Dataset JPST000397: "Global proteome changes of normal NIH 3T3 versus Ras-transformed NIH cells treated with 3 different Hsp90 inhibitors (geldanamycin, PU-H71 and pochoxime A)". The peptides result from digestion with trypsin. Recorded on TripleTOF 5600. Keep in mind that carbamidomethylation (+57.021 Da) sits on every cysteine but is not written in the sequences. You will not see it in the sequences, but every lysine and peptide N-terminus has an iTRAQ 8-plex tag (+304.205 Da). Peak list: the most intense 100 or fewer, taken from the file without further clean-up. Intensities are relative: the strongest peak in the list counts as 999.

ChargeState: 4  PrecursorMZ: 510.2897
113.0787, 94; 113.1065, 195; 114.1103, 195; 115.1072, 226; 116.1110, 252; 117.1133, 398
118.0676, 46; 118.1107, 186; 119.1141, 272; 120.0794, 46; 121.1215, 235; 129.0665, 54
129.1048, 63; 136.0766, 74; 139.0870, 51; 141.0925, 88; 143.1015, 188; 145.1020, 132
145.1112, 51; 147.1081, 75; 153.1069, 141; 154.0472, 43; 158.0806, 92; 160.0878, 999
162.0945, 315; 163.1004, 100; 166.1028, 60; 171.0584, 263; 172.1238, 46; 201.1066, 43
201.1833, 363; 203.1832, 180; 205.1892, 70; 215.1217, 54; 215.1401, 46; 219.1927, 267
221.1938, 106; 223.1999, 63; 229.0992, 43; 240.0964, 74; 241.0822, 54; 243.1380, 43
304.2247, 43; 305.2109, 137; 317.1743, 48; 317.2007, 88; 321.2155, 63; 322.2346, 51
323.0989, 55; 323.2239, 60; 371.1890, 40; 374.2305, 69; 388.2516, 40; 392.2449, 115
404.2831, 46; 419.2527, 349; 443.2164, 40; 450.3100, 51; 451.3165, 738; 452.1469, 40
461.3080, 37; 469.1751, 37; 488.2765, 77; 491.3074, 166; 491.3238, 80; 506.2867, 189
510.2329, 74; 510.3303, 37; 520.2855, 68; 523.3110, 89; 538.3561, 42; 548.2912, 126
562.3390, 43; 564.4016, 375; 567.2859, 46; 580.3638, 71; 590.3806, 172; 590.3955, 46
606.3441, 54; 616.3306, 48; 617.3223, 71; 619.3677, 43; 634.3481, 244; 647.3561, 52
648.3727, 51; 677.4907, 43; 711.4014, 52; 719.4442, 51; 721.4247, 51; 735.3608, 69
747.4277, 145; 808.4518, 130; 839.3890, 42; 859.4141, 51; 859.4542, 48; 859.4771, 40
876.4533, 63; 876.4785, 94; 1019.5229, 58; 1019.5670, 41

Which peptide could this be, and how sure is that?
NSQLEQENNLLK
Conf.: confident
Also possible: n/a

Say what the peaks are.
451.3165	y(1)
564.4016	y(2)
677.4907	y(3)
419.2527	b(1)
506.2867	b(2)
634.3481	b(3)
747.4277	b(4)
876.4785	b(5)
488.2765	b(2)-H2O
616.3306	b(3)-H2O
617.3223	b(3)-NH3
859.4542	b(5)-NH3
606.3441	a(3)
1019.5670	p++
371.1890	internal QLE
305.2109	tag ion
113.1065	tag reporter
114.1103	tag reporter
115.1072	tag reporter
116.1110	tag reporter
117.1133	tag reporter
118.1107	tag reporter
119.1141	tag reporter
121.1215	tag reporter
Further peaks fit a co-eluting peptide: SVVMPMEK [z=3] - y(2) 580.3638, b(3) 590.3806, y(3) 711.4014, b(4) 721.4247, y(4) 808.4518